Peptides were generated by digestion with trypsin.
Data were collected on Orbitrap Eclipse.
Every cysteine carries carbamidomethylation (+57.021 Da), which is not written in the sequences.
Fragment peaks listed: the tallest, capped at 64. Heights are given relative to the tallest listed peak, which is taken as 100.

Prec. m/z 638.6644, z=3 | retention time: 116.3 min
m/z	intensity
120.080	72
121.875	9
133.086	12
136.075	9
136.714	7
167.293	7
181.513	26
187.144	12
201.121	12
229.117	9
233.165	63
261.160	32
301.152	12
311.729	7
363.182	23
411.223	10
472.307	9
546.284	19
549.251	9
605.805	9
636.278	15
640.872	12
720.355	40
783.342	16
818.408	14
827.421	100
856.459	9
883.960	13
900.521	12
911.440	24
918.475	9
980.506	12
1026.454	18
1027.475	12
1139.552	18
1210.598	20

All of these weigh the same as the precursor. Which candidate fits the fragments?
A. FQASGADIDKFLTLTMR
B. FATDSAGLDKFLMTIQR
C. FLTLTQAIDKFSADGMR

The peptide is FLTLTQAIDKFSADGMR (C). Matches (b and y ions) = 1 for A, 1 for B and 13 for C.

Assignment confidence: 0.99
Ion assignments:
363.18: y3
549.25: y5
636.28: y6
783.34: y7
911.44: y8
1026.45: y9
1139.55: y10
1210.60: y11
605.81: y11²⁺
720.36: y13²⁺
827.42: y15²⁺
883.96: y16²⁺
261.16: b2
818.41: y15-H2O²⁺
233.17: a2
229.12: int. ID
301.15: int. TQA
120.08: imm. F